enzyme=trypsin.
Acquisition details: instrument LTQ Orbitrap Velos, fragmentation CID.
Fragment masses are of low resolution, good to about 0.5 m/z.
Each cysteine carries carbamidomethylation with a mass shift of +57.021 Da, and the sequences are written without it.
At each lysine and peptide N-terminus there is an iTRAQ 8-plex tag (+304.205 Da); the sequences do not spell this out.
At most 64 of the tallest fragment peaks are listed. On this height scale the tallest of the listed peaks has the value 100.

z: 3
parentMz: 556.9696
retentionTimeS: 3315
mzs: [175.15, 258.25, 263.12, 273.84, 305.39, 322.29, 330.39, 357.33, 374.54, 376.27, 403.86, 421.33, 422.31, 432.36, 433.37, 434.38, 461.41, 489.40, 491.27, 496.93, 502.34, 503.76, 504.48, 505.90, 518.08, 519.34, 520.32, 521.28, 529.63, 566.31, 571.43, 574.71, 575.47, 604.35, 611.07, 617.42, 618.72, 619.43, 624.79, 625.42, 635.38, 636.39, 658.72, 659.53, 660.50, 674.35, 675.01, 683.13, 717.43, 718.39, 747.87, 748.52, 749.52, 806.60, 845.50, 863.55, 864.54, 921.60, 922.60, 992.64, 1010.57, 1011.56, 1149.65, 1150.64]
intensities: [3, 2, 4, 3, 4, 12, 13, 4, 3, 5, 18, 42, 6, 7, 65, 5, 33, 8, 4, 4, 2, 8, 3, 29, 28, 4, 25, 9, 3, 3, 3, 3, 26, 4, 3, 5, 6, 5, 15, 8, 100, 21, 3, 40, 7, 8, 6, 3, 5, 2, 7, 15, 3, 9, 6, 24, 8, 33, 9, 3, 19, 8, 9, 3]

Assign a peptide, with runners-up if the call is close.
QLLM(ox)DLDVVM(ox)R
How sure: 0.99

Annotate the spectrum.
  175.15 y1+
  322.29 y2+
  330.39 b3++
  403.86 b4++
  421.33 y3+
  422.31 y3+ isotope
  432.36 y7++
  433.37 b1+
  434.38 b1+ isotope
  461.41 b5++
  502.34 y4-H2O+
  505.90 y8++
  518.08 b6++
  520.32 y4+
  521.28 y4+ isotope
  575.47 b7++
  617.42 y5-H2O+
  624.79 b8++
  635.38 y5+
  636.39 y5+ isotope
  659.53 b3+
  660.50 b3+ isotope
  748.52 y6+
  749.52 y6+ isotope
  806.60 b4+
  845.50 y7-H2O+
  863.55 y7+
  864.54 y7+ isotope
  921.60 b5+
  922.60 b5+ isotope
  1010.57 y8+
  1011.56 y8+ isotope
  1149.65 b7+
  1150.64 b7+ isotope

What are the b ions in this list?
b1, b3, b4, b5, b6, b7 and b8.

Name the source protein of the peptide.
mitogen-activated protein kinase kinase (Map2k4, A0ABK0L269, Rattus norvegicus), residues 180 to 190.

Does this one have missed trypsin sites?
Count: 0.

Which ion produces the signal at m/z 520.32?
At m/z 520.32 the ion is y4+, which denotes the last 4 residues (VVMR), charge 1+.